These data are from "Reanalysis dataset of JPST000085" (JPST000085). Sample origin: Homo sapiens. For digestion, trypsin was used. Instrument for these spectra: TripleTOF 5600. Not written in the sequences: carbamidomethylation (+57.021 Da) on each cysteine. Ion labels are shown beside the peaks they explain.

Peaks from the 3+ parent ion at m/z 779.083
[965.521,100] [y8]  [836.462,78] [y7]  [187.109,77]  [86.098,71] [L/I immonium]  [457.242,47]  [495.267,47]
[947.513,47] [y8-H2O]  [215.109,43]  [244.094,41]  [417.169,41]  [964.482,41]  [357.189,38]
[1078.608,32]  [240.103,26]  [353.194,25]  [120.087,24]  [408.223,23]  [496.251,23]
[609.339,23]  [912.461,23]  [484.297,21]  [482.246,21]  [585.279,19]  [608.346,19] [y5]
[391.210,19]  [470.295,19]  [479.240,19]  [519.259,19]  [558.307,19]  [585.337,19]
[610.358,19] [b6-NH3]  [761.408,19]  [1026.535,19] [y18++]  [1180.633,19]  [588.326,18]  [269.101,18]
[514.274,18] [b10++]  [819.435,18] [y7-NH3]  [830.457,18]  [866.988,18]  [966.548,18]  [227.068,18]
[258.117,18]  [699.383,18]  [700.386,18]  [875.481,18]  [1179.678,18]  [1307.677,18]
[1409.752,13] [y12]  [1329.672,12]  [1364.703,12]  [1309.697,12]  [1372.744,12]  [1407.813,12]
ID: LGINKTDPSTLTEEEVSKFAR
Posterior probability: 0.80
Could also be: DVIEQLQTTQTIQDILSNFK with an M+1 precursor (0.05)
More than one sequence is compatible with the scan.
Observed mass: 2334.227 Da